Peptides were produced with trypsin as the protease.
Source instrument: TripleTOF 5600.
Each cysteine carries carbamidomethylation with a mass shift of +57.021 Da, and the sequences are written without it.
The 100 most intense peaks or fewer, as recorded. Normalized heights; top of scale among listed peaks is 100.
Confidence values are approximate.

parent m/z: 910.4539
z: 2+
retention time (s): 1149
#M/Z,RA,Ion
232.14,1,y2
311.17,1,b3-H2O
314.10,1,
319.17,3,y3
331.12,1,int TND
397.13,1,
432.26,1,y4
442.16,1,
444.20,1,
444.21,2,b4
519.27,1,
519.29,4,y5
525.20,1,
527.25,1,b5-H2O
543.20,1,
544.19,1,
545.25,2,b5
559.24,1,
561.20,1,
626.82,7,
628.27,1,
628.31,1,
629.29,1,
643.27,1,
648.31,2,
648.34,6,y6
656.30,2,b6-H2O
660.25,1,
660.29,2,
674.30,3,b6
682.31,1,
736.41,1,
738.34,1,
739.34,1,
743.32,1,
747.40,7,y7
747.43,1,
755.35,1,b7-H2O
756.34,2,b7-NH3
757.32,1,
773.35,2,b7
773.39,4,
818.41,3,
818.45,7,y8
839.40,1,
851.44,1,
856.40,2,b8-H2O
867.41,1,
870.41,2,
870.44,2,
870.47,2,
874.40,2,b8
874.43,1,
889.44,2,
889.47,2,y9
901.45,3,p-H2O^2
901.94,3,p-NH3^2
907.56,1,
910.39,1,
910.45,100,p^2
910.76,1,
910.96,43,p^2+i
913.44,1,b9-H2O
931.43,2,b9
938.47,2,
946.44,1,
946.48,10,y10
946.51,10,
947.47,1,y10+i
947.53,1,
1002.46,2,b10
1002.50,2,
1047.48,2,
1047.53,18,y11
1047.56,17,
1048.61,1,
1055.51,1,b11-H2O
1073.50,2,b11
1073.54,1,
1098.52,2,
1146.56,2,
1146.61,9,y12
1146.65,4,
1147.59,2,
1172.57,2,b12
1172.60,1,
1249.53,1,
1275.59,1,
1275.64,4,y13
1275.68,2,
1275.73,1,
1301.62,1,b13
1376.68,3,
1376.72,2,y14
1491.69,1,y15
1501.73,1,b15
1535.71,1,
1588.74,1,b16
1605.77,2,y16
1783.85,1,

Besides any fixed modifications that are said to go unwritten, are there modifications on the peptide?
Negative.

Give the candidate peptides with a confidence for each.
{"ITNDTEVTGAAVESLSGR": "99%"}

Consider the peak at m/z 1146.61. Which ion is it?
Peak m/z 1146.61 -> y12: the last 12 residues (VTGAAVESLSGR), charge 1+.

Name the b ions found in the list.
b4, b5, b6, b7, b8, b9, b10, b11, b12, b13, b15 and b16.